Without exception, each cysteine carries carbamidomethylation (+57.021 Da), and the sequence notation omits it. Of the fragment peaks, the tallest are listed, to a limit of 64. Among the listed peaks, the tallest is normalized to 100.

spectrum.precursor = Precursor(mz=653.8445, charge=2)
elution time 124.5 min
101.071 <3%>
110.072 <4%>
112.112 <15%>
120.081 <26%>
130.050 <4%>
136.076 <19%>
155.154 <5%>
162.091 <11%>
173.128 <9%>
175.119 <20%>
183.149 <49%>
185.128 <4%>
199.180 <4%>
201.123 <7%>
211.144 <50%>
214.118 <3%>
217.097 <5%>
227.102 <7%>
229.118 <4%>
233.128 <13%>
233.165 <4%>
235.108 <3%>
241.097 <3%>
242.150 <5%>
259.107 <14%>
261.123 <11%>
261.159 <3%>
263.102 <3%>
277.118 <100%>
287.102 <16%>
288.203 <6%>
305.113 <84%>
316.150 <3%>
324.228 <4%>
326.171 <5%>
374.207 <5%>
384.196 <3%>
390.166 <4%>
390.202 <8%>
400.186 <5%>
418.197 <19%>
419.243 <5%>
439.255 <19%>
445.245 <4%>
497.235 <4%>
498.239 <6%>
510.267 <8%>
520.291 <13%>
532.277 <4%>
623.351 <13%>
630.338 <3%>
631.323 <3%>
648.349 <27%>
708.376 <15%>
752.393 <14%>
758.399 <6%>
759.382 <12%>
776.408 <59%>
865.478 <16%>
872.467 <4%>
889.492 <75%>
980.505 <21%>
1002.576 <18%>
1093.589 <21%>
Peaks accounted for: 175.119 (y1) | 288.203 (y2) | 419.243 (y3) | 520.291 (y4) | 648.349 (y5) | 776.408 (y6) | 889.492 (y7) | 445.245 (y7^2) | 1002.576 (y8) | 305.113 (b2) | 418.197 (b3) | 630.338 (y5-H2O) | 631.323 (y5-NH3) | 758.399 (y6-H2O) | 759.382 (y6-NH3) | 872.467 (y7-NH3) | 287.102 (b2-H2O) | 400.186 (b3-H2O) | 130.050 (a1) | 277.118 (a2) | 390.202 (a3) | 233.165 (internal FL-CO) | 242.150 (internal LQ) | 261.159 (internal FL) | 101.071 (Q immonium) | 120.081 (F immonium)
First choice: [Acetyl]-DFLLQQTMLR
How sure: very strong, 99%
Mods: acetylation on the N-terminus
Chemical formula: C58H95N15O17S
Calculated monoisotopic mass: 1305.6751 Da
Intensity explained: 57%
Bond coverage: 8 of 9
Source protein: Lactoylglutathione lyase (GLO1, Q04760)
Position in protein: 29-38
Protein's organism: Homo sapiens
Order taken from the database: D1-F2

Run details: The sample was prepared from Homo sapiens. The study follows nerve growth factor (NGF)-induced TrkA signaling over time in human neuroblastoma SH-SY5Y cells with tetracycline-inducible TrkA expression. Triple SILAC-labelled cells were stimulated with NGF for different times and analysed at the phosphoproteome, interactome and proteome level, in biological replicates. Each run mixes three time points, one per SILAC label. Experimental condition: strain: SH-SY5Y; material: cells; genotype: tetracycline-inducible TrkA expression, induced; treatment: NGF, unstimulated control (SILAC mix); method: Q Exactive, triple SILAC labelling; extract: whole proteome, fractionated; silac time points: 0, 24, 48 h; fraction: F10. Digested with trypsin. Fragmentation mode: HCD.